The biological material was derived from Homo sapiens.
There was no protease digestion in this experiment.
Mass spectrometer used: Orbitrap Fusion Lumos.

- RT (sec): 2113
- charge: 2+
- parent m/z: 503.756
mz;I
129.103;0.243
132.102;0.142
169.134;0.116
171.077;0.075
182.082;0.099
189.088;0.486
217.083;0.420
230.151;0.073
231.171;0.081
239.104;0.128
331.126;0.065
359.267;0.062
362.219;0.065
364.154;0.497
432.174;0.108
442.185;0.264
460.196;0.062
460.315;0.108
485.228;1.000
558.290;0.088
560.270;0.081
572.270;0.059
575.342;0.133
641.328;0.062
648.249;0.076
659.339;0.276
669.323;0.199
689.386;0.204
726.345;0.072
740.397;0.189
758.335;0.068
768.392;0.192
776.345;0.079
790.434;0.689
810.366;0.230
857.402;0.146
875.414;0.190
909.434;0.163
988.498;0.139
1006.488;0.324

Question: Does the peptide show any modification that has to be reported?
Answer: No.

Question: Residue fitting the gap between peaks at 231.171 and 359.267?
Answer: That is a gap of 128.096, so it matches lysine (K) (residue mass 128.095).

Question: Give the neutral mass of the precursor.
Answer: The expression (m/z − 1.00728) × 2 evaluates to 1005.497 Da.

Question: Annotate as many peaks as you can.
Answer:
y7	790.434
a2	189.088
b2	217.083
y6	689.386
b8	875.414
b8-18	857.402
y1	132.102
y5	575.342
b4	432.174
y4	460.315
y2	231.171
b7	776.345
b6	648.249
b7-18	758.335
internal-TND	331.126
y3	359.267

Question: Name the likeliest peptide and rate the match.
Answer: {"SETNDTKVL": "99%"}